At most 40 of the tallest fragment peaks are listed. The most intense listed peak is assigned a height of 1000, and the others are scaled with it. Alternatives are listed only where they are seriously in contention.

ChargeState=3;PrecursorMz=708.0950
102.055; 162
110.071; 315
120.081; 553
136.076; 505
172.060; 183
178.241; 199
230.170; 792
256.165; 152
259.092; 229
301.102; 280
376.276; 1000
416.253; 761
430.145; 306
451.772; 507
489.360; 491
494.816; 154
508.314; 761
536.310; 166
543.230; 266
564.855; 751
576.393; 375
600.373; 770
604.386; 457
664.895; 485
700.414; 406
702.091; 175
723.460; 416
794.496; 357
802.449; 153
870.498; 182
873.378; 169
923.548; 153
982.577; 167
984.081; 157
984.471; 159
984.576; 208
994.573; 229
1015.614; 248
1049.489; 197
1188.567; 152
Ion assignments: y1 (376.276), y2 (489.360), y3 (576.393), y4 (723.460), y5 (794.496), y6 (923.548), y7 (994.573), b3++ (416.253), b4++ (451.772), b5 (1015.614), b5++ (508.314), b6++ (564.855), b7++ (600.373), b8++ (664.895), b9++ (700.414), prec-H2O+++ (702.091), E immonium (102.055), F immonium (120.081), tag ion (230.170)
Sequences that fit:
  [TMT6plex]-EK[TMT6plex]DALLAEAFSLK[TMT6plex]	confident
Monoisotopic mass: 2121.2654 Da | Error: -1.0 ppm | Source protein: Myosin XVIIIA (MYO18A, A0ABI8AK07) | Location: 1443-1455 | Protein's organism: Felis catus | Neutral mass: 2121.263 Da | Order not shown by the fragments: E1-D3

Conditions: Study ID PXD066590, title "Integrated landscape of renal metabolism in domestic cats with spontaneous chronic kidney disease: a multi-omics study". Taxon: Felis catus. The sample: material: kidney medulla. Cleaved with trypsin. The data come from Orbitrap Fusion Lumos.